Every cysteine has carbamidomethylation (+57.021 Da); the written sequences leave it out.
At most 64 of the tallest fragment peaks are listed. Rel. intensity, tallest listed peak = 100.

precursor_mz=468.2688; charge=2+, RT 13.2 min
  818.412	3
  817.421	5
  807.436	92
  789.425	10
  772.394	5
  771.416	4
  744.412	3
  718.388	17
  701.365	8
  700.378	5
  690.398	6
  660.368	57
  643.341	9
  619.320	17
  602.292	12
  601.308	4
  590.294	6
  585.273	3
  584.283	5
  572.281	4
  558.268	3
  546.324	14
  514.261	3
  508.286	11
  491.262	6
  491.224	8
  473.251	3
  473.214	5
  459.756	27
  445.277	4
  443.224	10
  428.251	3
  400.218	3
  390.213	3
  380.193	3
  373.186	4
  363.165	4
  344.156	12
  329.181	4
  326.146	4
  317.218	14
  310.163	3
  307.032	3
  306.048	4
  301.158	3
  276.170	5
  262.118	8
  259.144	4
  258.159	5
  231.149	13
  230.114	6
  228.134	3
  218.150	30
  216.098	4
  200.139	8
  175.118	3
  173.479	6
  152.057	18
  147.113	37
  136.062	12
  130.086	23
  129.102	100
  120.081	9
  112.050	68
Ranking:
- KFNTQVAK: 0.99
Molecular formula: C42H70N12O12
Theoretical neutral mass: 934.5236 Da
Mass error: -0.6 ppm
Bond coverage: 7 of 7
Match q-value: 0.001
Source protein: Big-1 domain-containing protein (K1I37_02990, A0A9E6ZI39)
Species: Alicyclobacillus acidoterrestris
Neutral mass: 934.523 Da
Order taken from the database: none
Fragment assignments: y1 147.113; y2 218.150; y3 317.218; y4 445.277; y5 546.324; y6 660.368; y7 807.436; b2 276.170; b3 390.213; b4 491.262; b5 619.320; b5^2 310.163; b6 718.388; b7 789.425; y1-H2O 129.102; y1-NH3 130.086; y2-H2O 200.139; y4-NH3 428.251; y6-NH3 643.341; b2-H2O 258.159; b2-NH3 259.144; b3-NH3 373.186; b4-H2O 473.251; b5-H2O 601.308; b5-NH3 602.292; b5-H2O^2 301.158; b6-H2O 700.378; b6-NH3 701.365; b7-H2O 771.416; b7-NH3 772.394; precursor-NH3^2 459.756; internal NT 216.098; internal QV 228.134; internal TQ 230.114; internal FN 262.118; internal NTQ-H2O 326.146; internal TQV 329.181; internal NTQ 344.156; internal FNT 363.165; internal TQVA 400.218; internal NTQV 443.224; internal FNTQ 491.224; Imm-F 120.081

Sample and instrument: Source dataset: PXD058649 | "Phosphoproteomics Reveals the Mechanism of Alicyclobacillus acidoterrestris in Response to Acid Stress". Biological source: Alicyclobacillus acidoterrestris. The protein sample was treated with trypsin for digestion. The fragmentation method was HCD, and the measurements were made on Q Exactive HF.